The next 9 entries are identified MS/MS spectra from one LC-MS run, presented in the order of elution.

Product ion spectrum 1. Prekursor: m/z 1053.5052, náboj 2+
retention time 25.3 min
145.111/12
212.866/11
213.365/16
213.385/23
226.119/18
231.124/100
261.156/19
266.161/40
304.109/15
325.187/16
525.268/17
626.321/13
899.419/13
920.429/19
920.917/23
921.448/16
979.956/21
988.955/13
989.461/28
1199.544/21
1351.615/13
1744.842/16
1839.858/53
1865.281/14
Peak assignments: 261.156 (y2) | 525.268 (y4) | 626.321 (y5) | 899.419 (y8) | 1199.544 (y10) | 1839.858 (y16) | 920.429 (y16^2+) | 988.955 (y17^2+) | 266.161 (b2) | 979.956 (b17^2+) | 226.119 (PQ internal) | 325.187 (PQV internal) | 989.461 (y17^2+ isotope)
Top hit: KHPQVNTTWNGDTTTYNK via the M+1 peak
Confidence: 0.90
Monoisotopic mass: 2103.9974 Da
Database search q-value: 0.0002
Neutral mass: 2104.996 Da (M+1 peak)

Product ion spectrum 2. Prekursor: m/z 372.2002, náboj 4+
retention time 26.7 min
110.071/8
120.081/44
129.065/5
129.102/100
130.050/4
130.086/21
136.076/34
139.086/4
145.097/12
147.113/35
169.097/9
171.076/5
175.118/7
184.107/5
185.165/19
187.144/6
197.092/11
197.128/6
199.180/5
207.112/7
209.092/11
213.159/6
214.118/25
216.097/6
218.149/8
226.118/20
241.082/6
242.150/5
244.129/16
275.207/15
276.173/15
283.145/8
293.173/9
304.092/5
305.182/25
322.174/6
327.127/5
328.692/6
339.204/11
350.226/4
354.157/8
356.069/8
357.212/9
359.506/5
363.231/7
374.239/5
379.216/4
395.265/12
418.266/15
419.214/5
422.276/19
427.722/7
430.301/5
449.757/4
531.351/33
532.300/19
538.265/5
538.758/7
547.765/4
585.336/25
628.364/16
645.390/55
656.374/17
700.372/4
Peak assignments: 147.113 (y1) | 275.207 (y2) | 422.276 (y3) | 585.336 (y4) | 293.173 (y4^2+) | 656.374 (y5) | 328.692 (y5^2+) | 379.216 (y6^2+) | 244.129 (b2) | 357.212 (b3) | 129.102 (y1-H2O) | 130.086 (y1-NH3) | 427.722 (y7-NH3^2+) | 226.118 (b2-H2O) | 339.204 (b3-H2O) | 120.081 (imm(F)) | 136.076 (imm(Y))
Top hit: DKLQENTAYFKK via the M+1 peak
Confidence: 0.98
Monoisotopic mass: 1483.7671 Da
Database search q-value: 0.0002
Neutral mass: 1484.772 Da (M+1 peak)

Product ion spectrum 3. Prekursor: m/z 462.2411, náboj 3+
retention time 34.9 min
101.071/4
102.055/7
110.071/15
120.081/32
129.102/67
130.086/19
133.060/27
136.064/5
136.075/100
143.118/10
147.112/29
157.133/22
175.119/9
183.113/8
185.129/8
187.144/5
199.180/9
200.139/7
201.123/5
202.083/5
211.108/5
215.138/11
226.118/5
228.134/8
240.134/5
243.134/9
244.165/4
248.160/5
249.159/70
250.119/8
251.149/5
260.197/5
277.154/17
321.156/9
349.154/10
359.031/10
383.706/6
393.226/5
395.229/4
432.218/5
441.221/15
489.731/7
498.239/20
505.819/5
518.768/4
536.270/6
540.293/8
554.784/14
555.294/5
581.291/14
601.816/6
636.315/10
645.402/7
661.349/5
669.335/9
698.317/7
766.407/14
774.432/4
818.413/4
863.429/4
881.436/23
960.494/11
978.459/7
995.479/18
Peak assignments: 147.112 (y1) | 248.160 (y2) | 395.229 (y3) | 581.291 (y5) | 766.407 (y7) | 383.706 (y7^2+) | 881.436 (y8) | 441.221 (y8^2+) | 995.479 (y9) | 498.239 (y9^2+) | 554.784 (y10^2+) | 636.315 (y11^2+) | 277.154 (b2) | 129.102 (y1-H2O) | 130.086 (y1-NH3) | 863.429 (y8-H2O) | 432.218 (y8-H2O^2+) | 978.459 (y9-NH3) | 489.731 (y9-NH3^2+) | 249.159 (a2) | 200.139 (LN-CO internal) | 228.134 (LN internal) | 102.055 (imm(E)) | 120.081 (imm(F)) | 136.075 (imm(Y))
Top hit: IYLNN(+0.98)GKGEFTK
Confidence: 0.99
Monoisotopic mass: 1383.7034 Da
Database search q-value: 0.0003
Neutral mass: 1383.701 Da

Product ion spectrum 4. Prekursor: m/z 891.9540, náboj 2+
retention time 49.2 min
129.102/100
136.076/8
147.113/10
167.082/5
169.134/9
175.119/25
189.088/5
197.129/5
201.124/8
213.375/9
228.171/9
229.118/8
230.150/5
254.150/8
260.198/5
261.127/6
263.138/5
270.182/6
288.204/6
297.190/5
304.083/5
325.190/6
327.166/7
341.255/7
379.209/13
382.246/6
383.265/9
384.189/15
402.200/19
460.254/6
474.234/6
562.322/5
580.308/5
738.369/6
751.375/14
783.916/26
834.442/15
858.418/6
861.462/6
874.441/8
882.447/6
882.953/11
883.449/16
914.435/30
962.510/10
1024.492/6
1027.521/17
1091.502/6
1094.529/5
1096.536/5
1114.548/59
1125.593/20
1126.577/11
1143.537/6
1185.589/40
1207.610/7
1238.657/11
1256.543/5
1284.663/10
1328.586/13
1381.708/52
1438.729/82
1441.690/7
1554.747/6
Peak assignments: 175.119 (y1) | 288.204 (y2) | 562.322 (y4) | 861.462 (y7) | 962.510 (y8) | 1125.593 (y9) | 1238.657 (y10) | 229.118 (b2) | 201.124 (a2) | 882.447 (p-H2O^2+) | 136.076 (imm(Y)) | 882.953 (p-H2O^2+ isotope) | 883.449 (p-H2O^2+ 2nd isotope)
Top hit: DLEGEIYTAEVHHIR via the M+1 peak
Confidence: 0.85
Monoisotopic mass: 1780.8744 Da
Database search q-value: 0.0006
Neutral mass: 1781.893 Da (M+1 peak)

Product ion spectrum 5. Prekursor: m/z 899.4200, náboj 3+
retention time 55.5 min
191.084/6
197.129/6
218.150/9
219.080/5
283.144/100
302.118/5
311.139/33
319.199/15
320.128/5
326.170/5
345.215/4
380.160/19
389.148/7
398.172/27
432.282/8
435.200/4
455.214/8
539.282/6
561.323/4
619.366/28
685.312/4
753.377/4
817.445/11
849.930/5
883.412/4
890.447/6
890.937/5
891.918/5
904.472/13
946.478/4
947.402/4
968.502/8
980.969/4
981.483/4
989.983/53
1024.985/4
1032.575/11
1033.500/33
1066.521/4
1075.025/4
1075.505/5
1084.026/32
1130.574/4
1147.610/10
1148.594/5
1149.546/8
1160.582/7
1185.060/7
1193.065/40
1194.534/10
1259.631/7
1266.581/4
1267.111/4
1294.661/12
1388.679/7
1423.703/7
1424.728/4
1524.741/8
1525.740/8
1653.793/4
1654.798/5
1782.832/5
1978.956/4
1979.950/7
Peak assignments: 218.150 (y2) | 319.199 (y3) | 432.282 (y4) | 561.323 (y5) | 817.445 (y8) | 904.472 (y9) | 1032.575 (y10) | 1147.610 (y11) | 1294.661 (y12) | 1423.703 (y13) | 1524.741 (y14) | 1653.793 (y15) | 1782.832 (y16) | 891.918 (y16^2+) | 1978.956 (y18) | 989.983 (y18^2+) | 1033.500 (y19^2+) | 1084.026 (y20^2+) | 1149.546 (y21^2+) | 1193.065 (y22^2+) | 1266.581 (y23^2+) | 311.139 (b2) | 398.172 (b3) | 1130.574 (y11-NH3) | 883.412 (y16-NH3^2+) | 980.969 (y18-H2O^2+) | 981.483 (y18-NH3^2+) | 1024.985 (y19-NH3^2+) | 1075.025 (y20-H2O^2+) | 1075.505 (y20-NH3^2+) | 380.160 (b3-H2O) | 283.144 (a2) | 191.084 (SM-CO internal) | 197.129 (PV internal) | 219.080 (SM internal) | 302.118 (SMT-H2O internal) | 320.128 (SMT internal) | 326.170 (PVE internal) | 455.214 (PVEE internal) | 1525.740 (y14 isotope) | 1654.798 (y15 isotope) | 1979.950 (y18 isotope)
Top hit: YFSMTSPVEETEFDKSGAQEITAK via the M+1 peak
Confidence: 0.99
Monoisotopic mass: 2694.2371 Da
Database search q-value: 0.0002
Neutral mass: 2695.238 Da (M+1 peak)

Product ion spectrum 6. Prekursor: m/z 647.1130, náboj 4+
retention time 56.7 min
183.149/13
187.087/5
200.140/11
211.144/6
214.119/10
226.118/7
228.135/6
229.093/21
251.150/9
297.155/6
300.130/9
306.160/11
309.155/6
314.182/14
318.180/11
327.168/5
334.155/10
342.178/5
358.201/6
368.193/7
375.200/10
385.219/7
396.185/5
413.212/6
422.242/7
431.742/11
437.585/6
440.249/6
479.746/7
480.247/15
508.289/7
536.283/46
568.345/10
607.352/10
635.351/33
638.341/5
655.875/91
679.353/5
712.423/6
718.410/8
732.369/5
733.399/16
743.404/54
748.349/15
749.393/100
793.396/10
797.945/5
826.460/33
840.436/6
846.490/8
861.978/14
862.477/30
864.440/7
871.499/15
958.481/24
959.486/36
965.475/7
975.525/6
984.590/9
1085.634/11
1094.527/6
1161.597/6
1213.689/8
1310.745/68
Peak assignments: 743.404 (y6) | 871.499 (y7) | 984.590 (y8) | 1085.634 (y9) | 1213.689 (y11) | 607.352 (y11^2+) | 1310.745 (y12) | 655.875 (y12^2+) | 437.585 (y12^3+) | 712.423 (y13^2+) | 797.945 (y15^2+) | 826.460 (y16^2+) | 861.978 (y17^2+) | 251.150 (b2) | 536.283 (b5) | 635.351 (b6) | 318.180 (b6^2+) | 749.393 (b7) | 375.200 (b7^2+) | 862.477 (b8) | 431.742 (b8^2+) | 1161.597 (b12) | 732.369 (b7-NH3) | 508.289 (a5) | 183.149 (IP-CO internal) | 200.140 (NL-CO internal) | 211.144 (IP internal) | 214.119 (VN internal) | 226.118 (PGA internal) | 228.135 (NL internal) | 229.093 (GGN internal) | 300.130 (AGGN internal) | 327.168 (PGAT internal) | 342.178 (GGNI internal) | 440.249 (PGATL internal) | 568.345 (PGATLK internal)
Top hit: HLDGLVNLAGGNIPGATLKPEQTIR via the M+1 peak
Confidence: 0.99
Monoisotopic mass: 2583.4133 Da
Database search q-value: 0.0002
Neutral mass: 2584.423 Da (M+1 peak)

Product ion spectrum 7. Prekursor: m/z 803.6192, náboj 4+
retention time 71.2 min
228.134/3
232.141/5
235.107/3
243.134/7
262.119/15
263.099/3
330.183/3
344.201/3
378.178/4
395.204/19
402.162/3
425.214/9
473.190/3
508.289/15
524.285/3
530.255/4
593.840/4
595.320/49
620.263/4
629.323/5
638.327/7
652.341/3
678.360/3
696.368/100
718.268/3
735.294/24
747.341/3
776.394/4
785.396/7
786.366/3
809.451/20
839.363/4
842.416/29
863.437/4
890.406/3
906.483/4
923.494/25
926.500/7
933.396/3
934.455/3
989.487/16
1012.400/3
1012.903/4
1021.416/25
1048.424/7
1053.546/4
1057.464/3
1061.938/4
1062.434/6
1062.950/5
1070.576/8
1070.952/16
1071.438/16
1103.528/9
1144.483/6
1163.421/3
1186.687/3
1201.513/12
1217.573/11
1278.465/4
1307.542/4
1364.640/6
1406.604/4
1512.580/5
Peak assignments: 232.141 (y2) | 395.204 (y3) | 508.289 (y4) | 595.320 (y5) | 696.368 (y6) | 809.451 (y7) | 923.494 (y8) | 620.263 (b5) | 735.294 (b6) | 933.396 (b8) | 1048.424 (b9) | 1278.465 (b11) | 1512.580 (b13) | 1021.416 (b18^2+) | 1070.952 (b19^2+) | 1144.483 (b20^2+) | 1201.513 (b21^2+) | 378.178 (y3-NH3) | 678.360 (y6-H2O) | 1053.546 (y9-NH3) | 718.268 (b6-NH3) | 1012.903 (b18-NH3^2+) | 1061.938 (b19-H2O^2+) | 1062.434 (b19-NH3^2+) | 235.107 (a2) | 228.134 (NI internal) | 262.119 (FN internal) | 402.162 (QGTD internal)
Top hit: FDDKNDPTDDDSFKQGTDVFNITSLYGR via the M+1 peak
Confidence: 0.99
Monoisotopic mass: 3209.4425 Da
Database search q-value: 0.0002
Neutral mass: 3210.448 Da (M+1 peak)

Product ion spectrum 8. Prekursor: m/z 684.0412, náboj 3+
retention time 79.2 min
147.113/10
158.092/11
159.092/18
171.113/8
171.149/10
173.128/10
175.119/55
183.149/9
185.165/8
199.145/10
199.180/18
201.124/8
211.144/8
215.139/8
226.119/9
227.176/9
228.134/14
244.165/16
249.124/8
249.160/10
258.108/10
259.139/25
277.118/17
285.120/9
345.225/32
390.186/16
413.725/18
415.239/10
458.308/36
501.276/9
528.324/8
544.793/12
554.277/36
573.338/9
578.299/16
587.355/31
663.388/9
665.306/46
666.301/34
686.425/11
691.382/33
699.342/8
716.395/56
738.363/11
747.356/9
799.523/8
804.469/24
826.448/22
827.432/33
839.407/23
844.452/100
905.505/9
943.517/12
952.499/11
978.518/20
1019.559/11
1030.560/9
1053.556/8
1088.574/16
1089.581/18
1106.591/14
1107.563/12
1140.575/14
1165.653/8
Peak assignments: 175.119 (y1) | 345.225 (y3) | 458.308 (y4) | 587.355 (y5) | 716.395 (y6) | 844.452 (y7) | 943.517 (y8) | 1030.560 (y9) | 211.144 (b2) | 415.239 (b4) | 528.324 (b5) | 691.382 (b6) | 804.469 (b7) | 905.505 (b8) | 1019.559 (b9) | 1106.591 (b10) | 158.092 (y1-NH3) | 826.448 (y7-H2O) | 827.432 (y7-NH3) | 413.725 (y7-H2O^2+) | 1088.574 (b10-H2O) | 183.149 (a2) | 663.388 (a6) | 171.113 (GL internal) | 215.139 (IT internal) | 228.134 (VQ internal) | 258.108 (QE internal) | 578.299 (PFGLY internal) | 1089.581 (b10-H2O isotope)
Top hit: LPFGLYITNSVQEEIGLR via the M+1 peak
Confidence: 0.99
Monoisotopic mass: 2048.0942 Da
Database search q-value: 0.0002
Neutral mass: 2049.102 Da (M+1 peak)

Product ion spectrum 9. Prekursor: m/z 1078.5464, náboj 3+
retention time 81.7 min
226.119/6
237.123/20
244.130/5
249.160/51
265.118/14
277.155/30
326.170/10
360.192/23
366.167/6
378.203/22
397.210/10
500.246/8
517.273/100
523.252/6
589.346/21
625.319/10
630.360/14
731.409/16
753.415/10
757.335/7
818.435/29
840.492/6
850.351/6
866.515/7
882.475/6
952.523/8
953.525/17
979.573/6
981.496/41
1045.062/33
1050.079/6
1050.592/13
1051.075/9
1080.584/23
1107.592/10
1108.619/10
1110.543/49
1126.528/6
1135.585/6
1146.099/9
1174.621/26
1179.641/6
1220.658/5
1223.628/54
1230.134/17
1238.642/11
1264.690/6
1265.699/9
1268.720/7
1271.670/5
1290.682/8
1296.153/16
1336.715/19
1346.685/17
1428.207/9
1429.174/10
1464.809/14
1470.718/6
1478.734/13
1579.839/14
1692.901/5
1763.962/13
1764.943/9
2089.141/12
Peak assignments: 517.273 (y5) | 630.360 (y6) | 731.409 (y7) | 818.435 (y8) | 981.496 (y9) | 1110.543 (y10) | 1223.628 (y11) | 1336.715 (y12) | 1464.809 (y13) | 1579.839 (y14) | 1692.901 (y15) | 1763.962 (y16) | 882.475 (y16^2+) | 2089.141 (y19) | 1045.062 (y19^2+) | 1080.584 (y20^2+) | 1146.099 (y21^2+) | 1174.621 (y22^2+) | 1238.642 (y23^2+) | 1296.153 (y24^2+) | 1346.685 (y25^2+) | 1428.207 (y26^2+) | 1478.734 (y27^2+) | 277.155 (b2) | 378.203 (b3) | 757.335 (b6) | 500.246 (y5-NH3) | 1230.134 (y23-NH3^2+) | 360.192 (b3-H2O) | 523.252 (b4-H2O) | 249.160 (a2) | 237.123 (TY-CO internal) | 244.130 (DK internal) | 265.118 (TY internal) | 326.170 (PLD internal) | 366.167 (TYT internal) | 397.210 (APLD internal) | 625.319 (PLDAID internal)
Top hit: YITYTDQGMAPLDAIDKIIEYSTIPGTSR via the M+1 peak
Confidence: 0.99
Monoisotopic mass: 3231.6009 Da
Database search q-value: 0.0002
Neutral mass: 3232.617 Da (M+1 peak)

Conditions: Source organism: Maribacter sp. MAR_2009_72. Cells pelleted, bead-beating lysis, short SDS-PAGE run, in-gel trypsin digestion, C18 desalting; EASY-nLC 1200 with self-packed C18 column, 85 min gradient, Q Exactive HF data-dependent top 15 acquisition, label-free quantification. Sample conditions: strain: MAR_2009_72 (DSM 29384); material: cells; medium: HaHa_100V with 0.3 g/L casamino acids; treatment: galactose; dose: 2 g/L; time: harvest at OD600 0.25. The protein sample was treated with trypsin for digestion. Acquisition details: instrument Q Exactive HF, fragmentation HCD.